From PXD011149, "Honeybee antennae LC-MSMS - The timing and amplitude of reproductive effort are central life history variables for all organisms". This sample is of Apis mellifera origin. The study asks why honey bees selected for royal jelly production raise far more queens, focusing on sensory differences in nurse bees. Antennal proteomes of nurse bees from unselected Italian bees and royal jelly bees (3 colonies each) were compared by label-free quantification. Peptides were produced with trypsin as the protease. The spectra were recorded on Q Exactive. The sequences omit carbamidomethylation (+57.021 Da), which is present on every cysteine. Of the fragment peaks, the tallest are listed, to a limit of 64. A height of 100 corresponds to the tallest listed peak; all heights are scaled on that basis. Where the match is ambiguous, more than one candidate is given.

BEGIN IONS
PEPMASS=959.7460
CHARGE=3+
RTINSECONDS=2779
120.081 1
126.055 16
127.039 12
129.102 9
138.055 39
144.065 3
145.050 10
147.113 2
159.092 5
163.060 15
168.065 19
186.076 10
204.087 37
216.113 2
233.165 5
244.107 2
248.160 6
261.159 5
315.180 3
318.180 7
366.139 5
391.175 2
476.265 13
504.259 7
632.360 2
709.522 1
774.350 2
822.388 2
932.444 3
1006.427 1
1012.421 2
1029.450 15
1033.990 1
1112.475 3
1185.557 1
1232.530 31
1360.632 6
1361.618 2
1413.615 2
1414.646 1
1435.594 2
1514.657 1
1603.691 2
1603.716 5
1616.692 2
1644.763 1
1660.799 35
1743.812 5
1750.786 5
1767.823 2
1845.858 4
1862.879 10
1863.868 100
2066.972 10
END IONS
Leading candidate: IFGWKPEYYN[+1216.4229]DTK
Reliability: highly likely
Theoretical neutral mass: 2876.2162 Da | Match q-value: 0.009 | Observed mass: 2876.216 Da | Residues whose order the peaks leave open: I1-F2, P6-D11
Assignments:
y1 +K	147.11
y2 +T	248.16
y8	1029.45
b2 +IF	261.16
b3 +G	318.18
b4 +W	504.26
b5 +K	632.36
y1-H2O	129.10
y8-NH3	1012.42
a2	233.17
a4	476.27
HexNAc fragment	138.06
HexNAc fragment	144.07
HexNAc-2H2O	168.07
HexNAc-H2O	186.08
HexNAc	204.09
HexHexNAc	366.14
Y1++	932.44
Y2++	1033.99
Y0	1660.80
Y1	1863.87
Y2	2066.97
GW-CO internal	216.11
GW internal	244.11
WK internal	315.18
FGW internal	391.18
imm(F)	120.08
imm(W)	159.09